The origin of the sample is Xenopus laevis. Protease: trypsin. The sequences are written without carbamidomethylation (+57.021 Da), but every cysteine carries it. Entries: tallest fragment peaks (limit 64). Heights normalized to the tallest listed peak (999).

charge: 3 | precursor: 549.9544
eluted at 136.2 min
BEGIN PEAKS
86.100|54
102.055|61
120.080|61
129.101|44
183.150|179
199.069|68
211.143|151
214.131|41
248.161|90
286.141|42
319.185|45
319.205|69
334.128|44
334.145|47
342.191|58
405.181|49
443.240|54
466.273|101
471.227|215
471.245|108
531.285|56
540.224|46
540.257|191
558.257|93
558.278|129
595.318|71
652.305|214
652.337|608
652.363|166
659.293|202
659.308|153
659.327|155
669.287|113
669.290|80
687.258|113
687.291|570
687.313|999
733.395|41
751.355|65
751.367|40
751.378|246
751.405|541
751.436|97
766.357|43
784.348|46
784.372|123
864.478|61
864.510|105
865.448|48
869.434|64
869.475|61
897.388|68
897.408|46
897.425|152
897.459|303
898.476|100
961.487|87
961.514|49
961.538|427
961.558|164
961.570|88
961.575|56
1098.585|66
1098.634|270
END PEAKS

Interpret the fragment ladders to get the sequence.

The precursor ion (m/z 549.9544, charge 3+) has a neutral mass of 1646.841 Da.

Starting from water plus a proton (19.018), the y series reads from the C-terminus:
y2 248.161: +229.143 = maybe K + T; order not shown
y3 319.205: +71.044 = A
y4 466.273: +147.068 = F
y5 595.318: +129.045 = E
y6 652.337: +57.019 = G
y7 751.405: +99.068 = V
y8 864.478: +113.073 = L/I
y9 961.538: +97.060 = P
Last y -> MH+ (whole peptide): 686.31 = a gap (residues unknown)

The b-ion series, read from the N-terminus, with a start of 1.007 (one proton):
b2 214.131: +213.124 = maybe G + R, or N + V; order not shown
b3 342.191: +128.060 = Q
b4 471.227: +129.036 = E
b5 558.257: +87.030 = S
b6 687.313: +129.056 = E
b7 784.348: +97.035 = P

That gives <213.124>QESEPLVGEFA<229.143>; these steps do not settle the rest. Read L as L or I.

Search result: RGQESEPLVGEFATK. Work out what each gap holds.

213.124 = RG (calculated 213.123)
229.143 = TK (calculated 229.143)
Peptide mass: 1646.826 Da (calculated).

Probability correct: 99%
Ions assigned: 248.161: y2 +TK, 319.205: y3 +A, 466.273: y4 +F, 595.318: y5 +E, 652.337: y6 +G, 751.405: y7 +V, 864.478: y8 +L, 961.538: y9 +P, 214.131: b2 +RG, 342.191: b3 +Q, 471.227: b4 +E, 558.257: b5 +S, 687.313: b6 +E, 784.348: b7 +P, 897.459: b8 +L, 751.367: b14(2+), 129.101: y1-H2O, 733.395: y7-H2O, 540.257: b5-H2O, 669.290: b6-H2O, 766.357: b7-H2O, 443.240: a4, 659.308: a6, 183.150: int(PL-CO), 211.143: int(PL), 286.141: int(VGE), 334.145: int(GEF), 405.181: int(GEFA), 102.055: immonium E, 120.080: immonium F, 898.476: b8 13C